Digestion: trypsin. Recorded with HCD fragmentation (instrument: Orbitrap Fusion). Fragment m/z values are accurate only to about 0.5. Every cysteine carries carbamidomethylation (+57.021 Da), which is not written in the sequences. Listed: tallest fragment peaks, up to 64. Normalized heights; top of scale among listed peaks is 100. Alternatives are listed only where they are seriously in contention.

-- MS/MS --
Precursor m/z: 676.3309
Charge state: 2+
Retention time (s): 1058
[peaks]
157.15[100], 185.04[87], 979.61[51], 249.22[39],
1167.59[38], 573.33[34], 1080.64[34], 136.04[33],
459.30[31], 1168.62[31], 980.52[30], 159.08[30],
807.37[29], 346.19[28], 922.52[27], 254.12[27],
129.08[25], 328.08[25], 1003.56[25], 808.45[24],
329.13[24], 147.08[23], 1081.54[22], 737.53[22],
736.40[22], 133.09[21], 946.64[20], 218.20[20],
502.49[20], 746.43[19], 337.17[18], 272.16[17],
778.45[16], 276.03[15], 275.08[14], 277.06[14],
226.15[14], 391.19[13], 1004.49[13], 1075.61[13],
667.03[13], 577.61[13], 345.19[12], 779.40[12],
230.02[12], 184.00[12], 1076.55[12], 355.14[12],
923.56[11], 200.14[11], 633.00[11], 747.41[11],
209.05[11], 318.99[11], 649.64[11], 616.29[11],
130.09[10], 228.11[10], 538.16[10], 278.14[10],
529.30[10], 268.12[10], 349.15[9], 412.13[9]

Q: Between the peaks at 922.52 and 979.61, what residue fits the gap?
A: The two peaks differ by 57.09; this matches glycine (G), residue mass 57.02.

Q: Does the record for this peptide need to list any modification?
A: None.

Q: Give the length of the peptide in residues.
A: Length: 13 residues.

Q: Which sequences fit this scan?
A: SPSTGDAYNLQAK
Match probability: 0.99

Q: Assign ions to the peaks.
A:
129.08	y1-H2O
136.04	imm. Y
147.08	y1
157.15	a2
185.04	b2
200.14	y2-H2O
218.20	y2
254.12	b3-H2O
272.16	b3
345.19	a4
346.19	y3
355.14	b4-H2O
412.13	b5-H2O
459.30	y4
573.33	y5
616.29	b7
633.00	y12++
736.40	y6
807.37	y7
922.52	y8
923.56	y8 isotope
979.61	y9
980.52	y9 isotope
1080.64	y10
1081.54	y10 isotope
1167.59	y11
1168.62	y11 isotope

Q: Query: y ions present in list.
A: y1, y2, y3, y4, y5, y6, y7, y8, y9, y10, y11 and y12.

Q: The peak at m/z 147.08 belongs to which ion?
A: The peak at m/z 147.08 is assigned to y1, which represents the last residue (K), charge 1+.

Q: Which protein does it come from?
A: Uncharacterized protein (A0A8D1H4Y1), residues 123 to 135.

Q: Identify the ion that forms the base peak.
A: The peak at m/z 157.15 is a2: the first 2 residues (SP), charge 1+, minus CO.